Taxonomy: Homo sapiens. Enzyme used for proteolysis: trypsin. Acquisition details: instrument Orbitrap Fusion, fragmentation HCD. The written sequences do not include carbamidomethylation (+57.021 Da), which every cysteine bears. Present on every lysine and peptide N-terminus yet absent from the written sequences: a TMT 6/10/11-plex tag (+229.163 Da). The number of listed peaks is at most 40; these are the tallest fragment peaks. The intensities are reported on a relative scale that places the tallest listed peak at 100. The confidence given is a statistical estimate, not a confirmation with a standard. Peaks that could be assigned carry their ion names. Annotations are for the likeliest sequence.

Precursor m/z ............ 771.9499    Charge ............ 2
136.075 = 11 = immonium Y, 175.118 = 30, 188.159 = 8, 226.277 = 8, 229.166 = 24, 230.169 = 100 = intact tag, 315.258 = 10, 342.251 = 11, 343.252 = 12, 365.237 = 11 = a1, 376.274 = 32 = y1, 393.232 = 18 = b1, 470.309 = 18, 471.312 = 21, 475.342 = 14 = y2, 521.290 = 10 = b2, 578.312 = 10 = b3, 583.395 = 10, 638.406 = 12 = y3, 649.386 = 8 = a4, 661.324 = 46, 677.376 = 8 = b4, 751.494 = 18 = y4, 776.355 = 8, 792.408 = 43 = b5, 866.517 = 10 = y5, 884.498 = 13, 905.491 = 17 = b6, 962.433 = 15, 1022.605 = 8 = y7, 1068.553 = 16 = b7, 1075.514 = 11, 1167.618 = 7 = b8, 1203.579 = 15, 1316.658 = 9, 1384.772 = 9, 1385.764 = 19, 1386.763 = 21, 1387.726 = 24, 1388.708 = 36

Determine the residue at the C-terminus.
K, lysine.

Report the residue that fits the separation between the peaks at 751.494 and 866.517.
That is a gap of 115.023, so it matches asparagine (N) with deamidation (residue mass 115.027).

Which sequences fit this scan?
YQGVN[+0.9840]LYVK (confidence 99%)

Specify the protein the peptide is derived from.
Polyadenylate-binding protein 1 (PABPC1, P11940), residues 291 to 299 (not unique: other genes encoding it, 1).

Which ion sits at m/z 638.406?
m/z 638.406 represents y3, namely the last 3 residues (YVK), charge 1+.

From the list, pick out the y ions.
y1, y2, y3, y4, y5 and y7.